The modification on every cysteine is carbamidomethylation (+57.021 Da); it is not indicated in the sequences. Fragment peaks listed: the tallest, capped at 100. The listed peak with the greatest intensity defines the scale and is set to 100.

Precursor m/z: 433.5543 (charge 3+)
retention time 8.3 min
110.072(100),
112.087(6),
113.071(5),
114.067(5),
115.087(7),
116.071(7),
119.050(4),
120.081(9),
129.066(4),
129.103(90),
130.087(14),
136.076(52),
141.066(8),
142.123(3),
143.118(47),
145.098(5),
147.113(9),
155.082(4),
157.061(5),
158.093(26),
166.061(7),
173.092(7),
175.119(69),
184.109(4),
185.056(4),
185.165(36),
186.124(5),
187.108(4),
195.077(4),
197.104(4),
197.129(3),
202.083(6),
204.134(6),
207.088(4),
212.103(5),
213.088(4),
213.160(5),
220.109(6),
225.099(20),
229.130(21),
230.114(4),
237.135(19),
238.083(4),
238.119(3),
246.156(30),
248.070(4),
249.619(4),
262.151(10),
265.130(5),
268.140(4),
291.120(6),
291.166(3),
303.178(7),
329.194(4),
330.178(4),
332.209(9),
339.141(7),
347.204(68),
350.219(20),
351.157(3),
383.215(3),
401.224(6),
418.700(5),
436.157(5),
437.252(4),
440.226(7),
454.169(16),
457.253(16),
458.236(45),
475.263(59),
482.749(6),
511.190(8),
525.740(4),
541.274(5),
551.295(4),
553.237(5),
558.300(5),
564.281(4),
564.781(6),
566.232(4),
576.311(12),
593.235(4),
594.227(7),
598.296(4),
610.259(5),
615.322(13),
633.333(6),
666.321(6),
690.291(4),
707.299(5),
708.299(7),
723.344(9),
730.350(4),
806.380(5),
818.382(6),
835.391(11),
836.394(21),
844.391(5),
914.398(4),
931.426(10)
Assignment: LVHSNDGTQTAR
Confidence in the match: 0.99
Competing matches: n/a
Modified residues: none
Formula: C52H87N19O20
Error: +2.8 ppm
From protein: Smoothelin (Smtn, Q921U8)
Position in protein: 670-681
Organism: Mus musculus
Observed mass: 1297.641 Da
Fragment annotation:
- imm H, 110.07
- y1, 175.12
- y3, 347.20
- y4, 475.26
- y4-17, 458.24
- a2, 185.17
- y2, 246.16
- y1-17, 158.09
- y2-17, 229.13
- internal HS, 225.10
- b3, 350.22
- internal VH, 237.14
- internal HSND, 454.17
- y4-18, 457.25
- y6-18, 615.32
- y5, 576.31
- y9-18, 931.43
- b7, 723.34
- b3-18, 332.21
- internal TA, 173.09
- internal HSN, 339.14
- y6, 633.33
- internal SN, 202.08
- imm R-17, 112.09
- b6, 666.32
- internal TA-28, 145.10
- y8-18, 844.39
- internal TQ-18, 212.10
- b2, 213.16
- b8-18, 806.38
- y5-18, 558.30
- internal TQ, 230.11
- y3-18, 329.19
- y7-18, 730.35
- internal TA-18, 155.08
- internal HS-18, 207.09
- y3-17, 330.18
- internal HS-28, 197.10
- b4, 437.25
- b5, 551.30

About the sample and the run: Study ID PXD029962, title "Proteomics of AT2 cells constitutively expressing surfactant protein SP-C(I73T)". The sample was obtained from Mus musculus. Recorded for this sample: strain: C57BL/6J; material: isolated lung alveolar type 2 cells; genotype: Sftpc I73T knock-in (I73T/CreERT). Proteins were proteolysed with trypsin. The spectra come from Q Exactive HF, and fragmentation was by HCD.